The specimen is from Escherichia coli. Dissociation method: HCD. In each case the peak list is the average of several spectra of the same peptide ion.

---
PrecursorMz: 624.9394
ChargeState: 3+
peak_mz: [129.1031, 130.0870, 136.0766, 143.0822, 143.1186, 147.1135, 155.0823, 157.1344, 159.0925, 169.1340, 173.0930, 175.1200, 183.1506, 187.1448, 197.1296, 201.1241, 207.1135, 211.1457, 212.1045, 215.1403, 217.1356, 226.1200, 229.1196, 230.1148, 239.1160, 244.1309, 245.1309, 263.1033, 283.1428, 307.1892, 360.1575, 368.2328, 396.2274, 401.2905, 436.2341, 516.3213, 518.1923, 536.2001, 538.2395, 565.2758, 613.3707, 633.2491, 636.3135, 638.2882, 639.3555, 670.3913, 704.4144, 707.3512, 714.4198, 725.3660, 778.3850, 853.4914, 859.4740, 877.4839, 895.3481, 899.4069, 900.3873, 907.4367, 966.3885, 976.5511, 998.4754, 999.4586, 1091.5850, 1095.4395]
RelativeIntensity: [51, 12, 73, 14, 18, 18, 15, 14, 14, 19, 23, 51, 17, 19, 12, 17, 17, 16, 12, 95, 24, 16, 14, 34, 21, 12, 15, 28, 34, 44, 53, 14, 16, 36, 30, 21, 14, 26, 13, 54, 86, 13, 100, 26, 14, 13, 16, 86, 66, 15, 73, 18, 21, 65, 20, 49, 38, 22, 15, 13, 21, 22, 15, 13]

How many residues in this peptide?
Residues: 17.

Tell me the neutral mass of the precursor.
By the relation M = (m/z − 1.00728) × 3, M is 1871.796 Da.

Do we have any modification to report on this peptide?
Yes. Reportable: deamidation on N3.

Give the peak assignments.
175.1200 y1 +R | 436.2341 y3 +NF | 565.2758 y4 +E | 283.1428 y4(2+) | 636.3135 y5 +A | 707.3512 y6 +A | 778.3850 y7 +A | 907.4367 y8 +E | 536.2001 b5 | 633.2491 b6 +P | 895.3481 b8 +FD | 966.3885 b9 +A | 1095.4395 b10 +E | 538.2395 y10-H2O(2+) | 518.1923 b5-H2O | 207.1135 a2 | 360.1575 internal PFD

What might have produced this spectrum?
FSN(deam)GEPFDAEAAAENFR
How sure: 0.99

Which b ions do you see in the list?
b5, b6, b8, b9 and b10.